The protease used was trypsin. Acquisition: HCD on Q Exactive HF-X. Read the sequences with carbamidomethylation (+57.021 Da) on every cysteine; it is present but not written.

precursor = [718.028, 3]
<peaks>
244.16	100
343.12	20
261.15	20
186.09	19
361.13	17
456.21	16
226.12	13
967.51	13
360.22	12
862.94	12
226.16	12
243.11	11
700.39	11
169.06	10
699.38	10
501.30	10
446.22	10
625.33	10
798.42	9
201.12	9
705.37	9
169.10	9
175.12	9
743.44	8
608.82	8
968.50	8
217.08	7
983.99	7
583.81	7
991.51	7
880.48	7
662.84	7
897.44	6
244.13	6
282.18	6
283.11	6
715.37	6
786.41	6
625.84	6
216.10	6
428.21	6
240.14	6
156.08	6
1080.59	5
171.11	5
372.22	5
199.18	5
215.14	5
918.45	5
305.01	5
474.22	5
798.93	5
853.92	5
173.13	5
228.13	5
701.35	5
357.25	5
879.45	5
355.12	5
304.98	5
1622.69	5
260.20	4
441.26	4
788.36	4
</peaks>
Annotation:
- y2, 261.15
- b2, 186.09
- y3, 360.22
- y16++, 862.94
- b2-NH3, 169.06
- y15++, 798.42
- y13++, 705.37
- y7, 743.44
- y18++, 983.99
- y8, 880.48
- y2-NH3, 244.13
- b3-NH3, 283.11
- y7++, 372.22
- y17-NH3++, 918.45
- y16-H2O++, 853.92
Putative IDs:
1. GQNQESVDDVLSHGNLVVNK | fairly confident, 90%
PTMs: none; Formula: C89H146N28O34; Theoretical neutral mass: 2151.0556 Da; Cleavage: one end was not made by the enzyme; Stretches of unproven order: G1-Q2, N3-Q4, S6-V7, D8-S12, G14-V17, N19-K20